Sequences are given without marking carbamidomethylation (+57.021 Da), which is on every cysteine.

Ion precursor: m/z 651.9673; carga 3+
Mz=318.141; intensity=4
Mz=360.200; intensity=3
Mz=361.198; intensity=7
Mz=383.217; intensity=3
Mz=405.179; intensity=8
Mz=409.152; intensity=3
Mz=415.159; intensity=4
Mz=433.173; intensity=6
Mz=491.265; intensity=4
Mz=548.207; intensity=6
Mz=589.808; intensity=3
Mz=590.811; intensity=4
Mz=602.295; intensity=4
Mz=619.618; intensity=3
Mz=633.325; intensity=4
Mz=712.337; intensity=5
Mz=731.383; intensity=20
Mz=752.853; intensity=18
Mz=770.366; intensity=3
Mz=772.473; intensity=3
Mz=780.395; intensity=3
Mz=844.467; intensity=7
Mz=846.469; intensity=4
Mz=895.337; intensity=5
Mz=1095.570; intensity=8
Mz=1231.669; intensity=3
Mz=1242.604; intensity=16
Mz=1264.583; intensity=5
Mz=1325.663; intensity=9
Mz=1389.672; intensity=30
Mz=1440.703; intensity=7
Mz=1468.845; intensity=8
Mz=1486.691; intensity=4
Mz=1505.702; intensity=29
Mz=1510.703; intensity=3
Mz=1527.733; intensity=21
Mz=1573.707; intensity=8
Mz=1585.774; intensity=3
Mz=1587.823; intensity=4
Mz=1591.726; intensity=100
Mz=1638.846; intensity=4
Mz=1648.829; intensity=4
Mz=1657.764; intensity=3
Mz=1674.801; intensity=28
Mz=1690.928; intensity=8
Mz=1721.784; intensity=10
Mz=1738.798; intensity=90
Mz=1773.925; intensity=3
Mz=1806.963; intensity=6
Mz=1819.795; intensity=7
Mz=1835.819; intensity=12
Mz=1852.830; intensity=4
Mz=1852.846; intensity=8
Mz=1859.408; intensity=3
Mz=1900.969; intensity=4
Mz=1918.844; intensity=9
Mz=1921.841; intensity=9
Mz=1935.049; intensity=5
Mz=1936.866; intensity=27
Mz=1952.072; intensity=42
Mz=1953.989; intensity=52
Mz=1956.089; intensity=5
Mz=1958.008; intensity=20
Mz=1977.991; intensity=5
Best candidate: TNFSDFM[+15.9949]NHLQELWR
Assignment confidence: firm, 99%
PTMs: oxidation on M7
Formula: C87H124N24O26S
Calculated mass: 1952.8839 Da
Cleavages seen: 11 of 14
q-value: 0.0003
From protein: E3 ubiquitin-protein ligase RNF213 (Rnf213, E9Q555)
Residues the ladder does not order: Q11-L13, W14-R15
Ion assignments: 361.198 y2 | 731.383 y5 | 844.467 y6 | 491.265 y7^2+ | 1095.570 y8 | 1242.604 y9 | 1389.672 y10 | 752.853 y11^2+ | 1591.726 y12 | 1738.798 y13 | 1852.846 y14 | 1440.703 y11-CH4SO | 1486.691 y11-H2O | 1527.733 y12-CH4SO | 1573.707 y12-H2O | 1674.801 y13-CH4SO | 1721.784 y13-NH3 | 1835.819 y14-NH3 | 433.173 b4-NH3 | 409.152 FM[+15.9949]N internal

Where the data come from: Taxon: Mus musculus. Conditions of this sample: treatment: proximity-dependent biotinylation of Lima1 interactors; extract: anti-biotin antibody enrichment of biotinylated peptides. Digestion: trypsin. MS instrument: timsTOF Pro. These are deconvoluted peaks, so an ion of higher charge, the precursor included, can appear at its 1+ m/z.